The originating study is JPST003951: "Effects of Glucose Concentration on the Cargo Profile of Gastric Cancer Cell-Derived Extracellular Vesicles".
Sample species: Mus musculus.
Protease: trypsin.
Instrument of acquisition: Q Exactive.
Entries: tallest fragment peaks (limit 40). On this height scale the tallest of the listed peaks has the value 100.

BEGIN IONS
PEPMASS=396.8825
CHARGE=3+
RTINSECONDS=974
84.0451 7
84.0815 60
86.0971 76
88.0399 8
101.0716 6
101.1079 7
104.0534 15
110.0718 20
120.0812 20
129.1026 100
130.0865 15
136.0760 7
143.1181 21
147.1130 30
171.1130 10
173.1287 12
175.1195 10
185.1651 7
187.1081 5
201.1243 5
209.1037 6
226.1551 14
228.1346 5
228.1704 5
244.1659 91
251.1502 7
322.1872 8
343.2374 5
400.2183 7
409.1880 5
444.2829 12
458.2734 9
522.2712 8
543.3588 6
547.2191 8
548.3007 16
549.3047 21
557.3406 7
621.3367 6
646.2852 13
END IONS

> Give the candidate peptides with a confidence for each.
VKGDMDVTVPK [0.99]

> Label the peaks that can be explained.
84.0815: immonium K-NH3; 88.0399: immonium D; 101.1079: immonium K; 104.0534: immonium M; 129.1026: y1-H2O; 130.0865: y1-NH3; 147.1130: y1; 226.1551: y2-H2O; 228.1704: b2; 244.1659: y2; 343.2374: y3; 400.2183: b4; 444.2829: y4; 543.3588: y5; 646.2852: b6

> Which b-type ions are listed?
b2, b4 and b6.

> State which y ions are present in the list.
y1, y2, y3, y4 and y5.